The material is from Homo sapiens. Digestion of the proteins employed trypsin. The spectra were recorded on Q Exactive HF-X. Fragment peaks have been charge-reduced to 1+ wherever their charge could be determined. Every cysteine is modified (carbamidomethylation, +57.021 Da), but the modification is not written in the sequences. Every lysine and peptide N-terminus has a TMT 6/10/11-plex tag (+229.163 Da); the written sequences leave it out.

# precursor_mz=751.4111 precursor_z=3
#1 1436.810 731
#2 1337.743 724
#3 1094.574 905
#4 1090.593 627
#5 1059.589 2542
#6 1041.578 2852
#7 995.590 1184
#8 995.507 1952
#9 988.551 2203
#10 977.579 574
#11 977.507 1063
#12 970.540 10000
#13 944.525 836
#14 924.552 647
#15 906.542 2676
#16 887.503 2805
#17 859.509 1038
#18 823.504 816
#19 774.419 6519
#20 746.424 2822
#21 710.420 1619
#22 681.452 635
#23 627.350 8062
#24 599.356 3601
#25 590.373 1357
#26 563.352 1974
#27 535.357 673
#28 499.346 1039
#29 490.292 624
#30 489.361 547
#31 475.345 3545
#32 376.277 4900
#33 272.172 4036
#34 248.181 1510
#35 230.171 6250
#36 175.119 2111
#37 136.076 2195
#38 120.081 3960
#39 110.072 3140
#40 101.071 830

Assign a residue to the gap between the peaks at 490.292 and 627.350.
The residue mass of histidine (H) is 137.059, which matches the gap of 137.058.

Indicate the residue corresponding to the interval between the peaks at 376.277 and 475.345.
A gap of 99.068 fits valine (V), residue mass 99.068.

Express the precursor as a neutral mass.
That works out to 2251.211 Da: (m/z − 1.00728) × 3.

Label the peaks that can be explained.
y1 376.28
y2 475.35
y3 590.37
y7 995.51
y8 1094.57
b2 490.29
b3 627.35
b4 774.42
b5 887.50
b6 988.55
b7 1059.59
b3-CH4SO 563.35
b4-CH4SO 710.42
b5-CH4SO 823.50
b6-CH4SO 924.55
b6-H2O 970.54
b7-CH4SO 995.59
b7-H2O 1041.58
a3 599.36
a4 746.42
a5 859.51
immonium H 110.07
immonium F 120.08
cleaved tag 230.17

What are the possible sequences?
M(ox)LHFLTAVVGSTCDVK, high

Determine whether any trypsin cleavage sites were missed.
No missed cleavages.

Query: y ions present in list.
y1, y2, y3, y7 and y8.

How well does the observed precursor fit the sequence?
Error +0.2 ppm vs. calculated m/z 751.4110.